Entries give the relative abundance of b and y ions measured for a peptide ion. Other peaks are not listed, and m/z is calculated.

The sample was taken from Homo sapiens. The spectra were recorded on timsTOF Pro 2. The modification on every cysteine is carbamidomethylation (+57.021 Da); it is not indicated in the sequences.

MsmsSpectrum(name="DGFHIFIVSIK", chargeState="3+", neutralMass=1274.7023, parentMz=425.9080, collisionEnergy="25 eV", mz_array=np.array([819.534, 347.229, 717.336, 457.183, 260.197, 446.297, 559.381, 706.450]), intensity_array=np.array([1.00, 0.96, 0.76, 0.73, 0.71, 0.62, 0.58, 0.57]), ann=["y7+", "y3+", "b6+", "b4+", "y2+", "y4+", "y5+", "y6+"])

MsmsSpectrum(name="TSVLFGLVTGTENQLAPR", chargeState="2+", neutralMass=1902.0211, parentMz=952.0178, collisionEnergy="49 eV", mz_array=np.array([1355.728, 401.239, 1298.706, 817.482, 605.329, 985.506, 1185.622, 343.209, 1502.796, 918.529, 584.352, 827.437, 1086.554, 718.413]), intensity_array=np.array([1.00, 0.99, 0.99, 0.88, 0.83, 0.77, 0.67, 0.56, 0.55, 0.46, 0.39, 0.36, 0.31, 0.09]), ann=["y13+", "b4+", "y12+", "b8+", "b6+", "y9+", "y11+", "y3+", "y14+", "b9+", "y5+", "y7+", "y10+", "b7+"])

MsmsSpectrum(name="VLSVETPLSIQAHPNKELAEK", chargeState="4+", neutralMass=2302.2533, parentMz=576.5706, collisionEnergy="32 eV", mz_array=np.array([732.894, 837.962, 888.486, 533.288, 789.436, 928.510, 568.807, 1136.606, 689.378, 953.007, 632.836, 629.350, 276.155, 300.192, 922.499, 831.457, 926.519, 589.319, 726.403, 839.487, 1046.058, 717.414, 528.303, 460.277, 979.041, 1065.569, 1264.664, 1102.600]), intensity_array=np.array([1.00, 0.57, 0.47, 0.39, 0.38, 0.36, 0.32, 0.29, 0.27, 0.25, 0.23, 0.23, 0.22, 0.21, 0.21, 0.21, 0.19, 0.15, 0.15, 0.15, 0.14, 0.14, 0.10, 0.09, 0.06, 0.05, 0.04, 0.02]), ann=["y13++", "y15++", "y16++", "y9++", "y14++", "y8+", "y10++", "y10+", "y12++", "y17++", "y11++", "b6+", "y2+", "b3+", "b17++", "y7+", "b9+", "y5+", "b7+", "b8+", "y19++", "y6+", "b5+", "y4+", "b18++", "y9+", "y11+", "y20++"])

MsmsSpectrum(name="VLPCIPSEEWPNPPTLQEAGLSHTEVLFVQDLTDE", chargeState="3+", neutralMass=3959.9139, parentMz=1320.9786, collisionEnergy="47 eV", mz_array=np.array([937.463, 1621.316, 592.246, 1025.497, 470.243, 364.135, 767.412, 1375.680, 583.327, 1270.132, 1178.594, 720.305, 1408.684, 1571.781, 1079.526, 873.433, 1441.705, 966.441, 1533.241, 1211.577, 1422.672, 1307.637, 1468.719, 477.219, 1498.247, 819.373]), intensity_array=np.array([1.00, 0.98, 0.95, 0.95, 0.88, 0.78, 0.69, 0.69, 0.64, 0.58, 0.57, 0.56, 0.52, 0.51, 0.48, 0.46, 0.45, 0.42, 0.42, 0.41, 0.41, 0.37, 0.36, 0.34, 0.29, 0.20]), ann=["y17++", "b29++", "y5+", "b9+", "b4+", "y3+", "b7+", "y25++", "b5+", "y23++", "y10+", "y6+", "y12+", "b28++", "y9+", "y15++", "b26++", "y8+", "y27++", "b10+", "b12+", "y11+", "y26++", "y4+", "b27++", "y7+"])

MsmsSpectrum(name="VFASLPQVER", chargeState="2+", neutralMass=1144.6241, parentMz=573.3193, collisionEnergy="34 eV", mz_array=np.array([899.495, 828.457, 247.144, 628.341, 531.289, 1046.563, 318.181, 405.213, 741.425, 403.230, 518.297]), intensity_array=np.array([1.00, 0.92, 0.53, 0.35, 0.31, 0.29, 0.24, 0.22, 0.21, 0.12, 0.06]), ann=["y8+", "y7+", "b2+", "y5+", "y4+", "y9+", "b3+", "b4+", "y6+", "y3+", "b5+"])

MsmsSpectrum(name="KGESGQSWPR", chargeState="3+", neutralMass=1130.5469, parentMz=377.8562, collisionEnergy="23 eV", mz_array=np.array([459.220, 458.251, 545.283, 674.310, 587.278, 402.198, 272.172, 817.395, 673.342, 315.166]), intensity_array=np.array([1.00, 0.99, 0.71, 0.64, 0.62, 0.58, 0.54, 0.50, 0.43, 0.30]), ann=["b5+", "y3+", "y4+", "b7+", "b6+", "b4+", "y2+", "y7+", "y5+", "b3+"])

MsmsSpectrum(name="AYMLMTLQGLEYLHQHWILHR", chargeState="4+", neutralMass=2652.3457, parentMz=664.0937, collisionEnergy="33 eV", mz_array=np.array([620.346, 851.452, 822.942, 989.543, 563.805, 915.482, 1022.547, 724.425, 1088.068, 366.148, 1009.485, 479.232, 972.024, 701.878, 1144.610, 425.262, 861.484, 766.399, 538.346, 1126.602]), intensity_array=np.array([1.00, 0.93, 0.73, 0.67, 0.66, 0.62, 0.60, 0.60, 0.59, 0.58, 0.56, 0.54, 0.54, 0.44, 0.41, 0.36, 0.36, 0.30, 0.28, 0.24]), ann=["y9++", "y13++", "y12++", "y7+", "y8++", "y14++", "y16++", "y5+", "y17++", "b3+", "b9+", "b4+", "y15++", "y10++", "y18++", "y3+", "y6+", "y11++", "y4+", "y8+"])

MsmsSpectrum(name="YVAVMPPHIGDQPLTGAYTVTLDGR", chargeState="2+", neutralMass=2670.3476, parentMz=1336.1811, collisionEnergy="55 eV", mz_array=np.array([564.285, 561.299, 1008.534, 1363.722, 1180.582]), intensity_array=np.array([1.00, 0.75, 0.53, 0.51, 0.50]), ann=["b5+", "y5+", "b9+", "y13+", "b11+"])

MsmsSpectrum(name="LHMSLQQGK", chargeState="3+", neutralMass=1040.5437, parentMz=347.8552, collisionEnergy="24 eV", mz_array=np.array([235.115, 460.251, 573.336, 382.191, 582.307, 469.223, 332.193, 251.150]), intensity_array=np.array([1.00, 0.80, 0.77, 0.68, 0.58, 0.56, 0.49, 0.09]), ann=["b4++", "y4+", "y5+", "b3+", "b5+", "b4+", "y3+", "b2+"])